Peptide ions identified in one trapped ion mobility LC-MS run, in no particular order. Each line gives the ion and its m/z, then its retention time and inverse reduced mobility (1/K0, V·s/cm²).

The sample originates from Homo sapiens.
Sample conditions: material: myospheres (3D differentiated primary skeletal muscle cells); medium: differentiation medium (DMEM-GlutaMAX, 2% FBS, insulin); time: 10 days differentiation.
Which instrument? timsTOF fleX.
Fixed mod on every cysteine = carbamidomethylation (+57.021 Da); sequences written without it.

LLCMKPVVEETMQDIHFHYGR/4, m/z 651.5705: 32.9 min, 1/K0 0.910
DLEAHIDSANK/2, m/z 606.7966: 12.4 min, 1/K0 0.882
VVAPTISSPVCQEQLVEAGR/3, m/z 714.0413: 28.9 min, 1/K0 0.872
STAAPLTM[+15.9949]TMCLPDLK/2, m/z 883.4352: 32.3 min, 1/K0 1.114
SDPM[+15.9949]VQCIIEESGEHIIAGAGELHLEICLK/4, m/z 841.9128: 41.7 min, 1/K0 1.019
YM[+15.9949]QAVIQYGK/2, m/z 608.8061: 16.6 min, 1/K0 0.902
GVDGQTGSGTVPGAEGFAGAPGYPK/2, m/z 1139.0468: 25.3 min, 1/K0 1.188
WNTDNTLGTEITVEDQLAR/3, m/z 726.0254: 33.1 min, 1/K0 0.957
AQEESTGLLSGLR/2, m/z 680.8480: 26.6 min, 1/K0 0.943
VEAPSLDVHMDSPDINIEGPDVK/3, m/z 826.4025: 31.5 min, 1/K0 0.919
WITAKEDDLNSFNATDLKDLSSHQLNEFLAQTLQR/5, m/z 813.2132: 39.7 min, 1/K0 1.015
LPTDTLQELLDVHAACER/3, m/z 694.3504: 36.1 min, 1/K0 0.920
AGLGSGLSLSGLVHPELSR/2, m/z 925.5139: 33.6 min, 1/K0 1.216
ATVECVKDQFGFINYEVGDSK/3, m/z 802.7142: 31.2 min, 1/K0 0.903
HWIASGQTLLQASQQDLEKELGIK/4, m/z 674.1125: 37.5 min, 1/K0 0.907
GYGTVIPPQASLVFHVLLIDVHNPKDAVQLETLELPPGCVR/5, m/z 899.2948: 42.0 min, 1/K0 1.070
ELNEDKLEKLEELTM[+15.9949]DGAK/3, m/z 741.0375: 28.6 min, 1/K0 0.951
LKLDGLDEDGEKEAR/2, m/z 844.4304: 16.6 min, 1/K0 1.025
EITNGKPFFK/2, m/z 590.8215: 18.2 min, 1/K0 0.884
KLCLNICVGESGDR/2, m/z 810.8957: 23.7 min, 1/K0 1.021
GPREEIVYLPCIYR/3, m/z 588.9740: 31.2 min, 1/K0 0.856
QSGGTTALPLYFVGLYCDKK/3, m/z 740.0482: 37.1 min, 1/K0 0.977
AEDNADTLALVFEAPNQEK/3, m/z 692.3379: 35.0 min, 1/K0 0.950
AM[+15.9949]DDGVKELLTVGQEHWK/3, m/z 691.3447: 31.0 min, 1/K0 0.944
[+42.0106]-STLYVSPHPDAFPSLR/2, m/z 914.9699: 33.4 min, 1/K0 1.118
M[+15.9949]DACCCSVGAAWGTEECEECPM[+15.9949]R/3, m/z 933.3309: 22.1 min, 1/K0 1.054
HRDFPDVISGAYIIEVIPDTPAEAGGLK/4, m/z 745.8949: 37.8 min, 1/K0 1.022
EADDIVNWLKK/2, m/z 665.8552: 30.4 min, 1/K0 0.957
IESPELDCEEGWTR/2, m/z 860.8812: 25.3 min, 1/K0 1.036
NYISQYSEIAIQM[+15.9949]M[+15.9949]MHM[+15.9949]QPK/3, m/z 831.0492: 33.5 min, 1/K0 1.046
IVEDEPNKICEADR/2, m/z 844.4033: 12.6 min, 1/K0 1.055
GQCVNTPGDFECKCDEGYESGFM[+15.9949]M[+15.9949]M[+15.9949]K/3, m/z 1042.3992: 21.6 min, 1/K0 0.984
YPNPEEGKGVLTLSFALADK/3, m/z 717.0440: 34.5 min, 1/K0 0.869
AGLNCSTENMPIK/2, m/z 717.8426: 19.2 min, 1/K0 0.951
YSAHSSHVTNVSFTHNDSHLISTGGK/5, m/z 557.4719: 14.4 min, 1/K0 0.860
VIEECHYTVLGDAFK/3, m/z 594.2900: 27.2 min, 1/K0 0.860
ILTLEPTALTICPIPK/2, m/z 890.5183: 37.5 min, 1/K0 1.117
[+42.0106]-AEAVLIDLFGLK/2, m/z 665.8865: 42.2 min, 1/K0 0.967
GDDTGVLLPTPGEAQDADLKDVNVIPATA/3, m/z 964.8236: 36.0 min, 1/K0 1.023
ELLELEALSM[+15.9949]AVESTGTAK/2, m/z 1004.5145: 40.3 min, 1/K0 1.155
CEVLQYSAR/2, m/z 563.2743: 16.6 min, 1/K0 0.869
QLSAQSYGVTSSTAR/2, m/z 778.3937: 16.1 min, 1/K0 0.980
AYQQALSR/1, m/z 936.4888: 9.8 min, 1/K0 1.273